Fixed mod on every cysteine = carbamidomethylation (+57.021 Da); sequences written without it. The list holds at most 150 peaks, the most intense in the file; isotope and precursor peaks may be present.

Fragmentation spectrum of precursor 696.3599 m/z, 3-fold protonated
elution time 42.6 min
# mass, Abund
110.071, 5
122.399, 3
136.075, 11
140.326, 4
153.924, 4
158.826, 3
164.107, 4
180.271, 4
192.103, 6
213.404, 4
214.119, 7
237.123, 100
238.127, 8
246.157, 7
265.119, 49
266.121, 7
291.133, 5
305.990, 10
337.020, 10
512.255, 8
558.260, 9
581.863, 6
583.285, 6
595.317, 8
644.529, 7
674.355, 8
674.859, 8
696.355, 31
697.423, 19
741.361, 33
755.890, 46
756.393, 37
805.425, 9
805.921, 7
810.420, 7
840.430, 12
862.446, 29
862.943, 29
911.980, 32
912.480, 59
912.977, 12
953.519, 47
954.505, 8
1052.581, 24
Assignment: TYVNVYGTHVLVSAAHEAR (confidence 99%)
PTMs: none
Molecular formula: C93H143N27O28
Calculated monoisotopic mass: 2086.0596 Da
Error: -0.8 ppm
Backbone bonds with an ion: 13 of 18
Protein's organism: Homo sapiens
Measured neutral mass: 2086.058 Da
Order not shown by the fragments: T1-Y2, G7-T8, S13-A14, H16-E17, A18-R19
Peak assignments:
| m/z | ion |
|---|---|
| 110.071 | imm(H) |
| 136.075 | imm(Y) |
| 214.119 | int VN |
| 237.123 | a(2)+ |
| 238.127 | a(2)+ iso1 |
| 246.157 | y(2)+ |
| 265.119 | b(2)+ |
| 266.121 | b(2)+ iso1 |
| 512.255 | y(4)+ |
| 583.285 | y(5)+ |
| 595.317 | y(11)++ |
| 674.355 | y(13)++ |
| 674.859 | y(13)++ iso1 |
| 696.355 | precursor+++ |
| 741.361 | y(7)+ |
| 755.890 | y(14)++ |
| 756.393 | y(14)++ iso1 |
| 805.425 | y(15)++ |
| 805.921 | y(15)++ iso1 |
| 840.430 | y(8)+ |
| 862.446 | y(16)++ |
| 862.943 | y(16)++ iso1 |
| 911.980 | y(17)++ |
| 912.480 | y(17)++ iso1 |
| 912.977 | y(17)++ iso2 |
| 953.519 | y(9)+ |
| 1052.581 | y(10)+ |

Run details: Sample species: Homo sapiens. Method used for fragmentation: HCD.